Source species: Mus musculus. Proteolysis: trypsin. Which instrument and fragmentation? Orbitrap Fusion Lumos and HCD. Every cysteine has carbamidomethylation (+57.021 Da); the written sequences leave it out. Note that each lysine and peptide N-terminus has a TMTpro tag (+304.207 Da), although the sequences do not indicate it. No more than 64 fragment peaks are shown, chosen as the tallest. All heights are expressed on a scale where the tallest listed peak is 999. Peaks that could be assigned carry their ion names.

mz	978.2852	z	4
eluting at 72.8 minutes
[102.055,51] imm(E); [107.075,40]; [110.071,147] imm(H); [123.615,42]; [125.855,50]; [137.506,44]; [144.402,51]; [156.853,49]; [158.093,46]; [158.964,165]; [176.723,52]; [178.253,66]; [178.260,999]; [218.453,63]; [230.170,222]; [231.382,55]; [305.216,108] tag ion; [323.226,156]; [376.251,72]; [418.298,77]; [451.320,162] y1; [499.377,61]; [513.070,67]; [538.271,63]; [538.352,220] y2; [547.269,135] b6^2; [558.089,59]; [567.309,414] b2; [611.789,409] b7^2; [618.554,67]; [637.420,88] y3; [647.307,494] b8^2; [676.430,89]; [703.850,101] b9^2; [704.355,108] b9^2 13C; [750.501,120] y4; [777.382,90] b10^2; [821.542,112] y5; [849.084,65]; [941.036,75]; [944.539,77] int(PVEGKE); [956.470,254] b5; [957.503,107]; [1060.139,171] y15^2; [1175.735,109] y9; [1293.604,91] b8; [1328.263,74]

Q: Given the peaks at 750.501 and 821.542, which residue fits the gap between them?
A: Gap of 71.041 observed, consistent with residue mass 71.037 for alanine (A).

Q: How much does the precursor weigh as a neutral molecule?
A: Neutral mass = 4 × (m/z − 1.00728) = 3909.112 Da.

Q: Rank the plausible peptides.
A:
  FDPYEHEALFHTPVEGKEPGTVALVSK [99%]

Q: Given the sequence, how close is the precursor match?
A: Calculated m/z 978.2856 implies an error of -0.4 ppm.

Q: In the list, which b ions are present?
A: b2, b5, b6, b7, b8, b9 and b10.

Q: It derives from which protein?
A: GrpE protein homolog 1, mitochondrial (Grpel1, Q99LP6), residues 170 to 196.

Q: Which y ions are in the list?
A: y1, y2, y3, y4, y5, y9 and y15.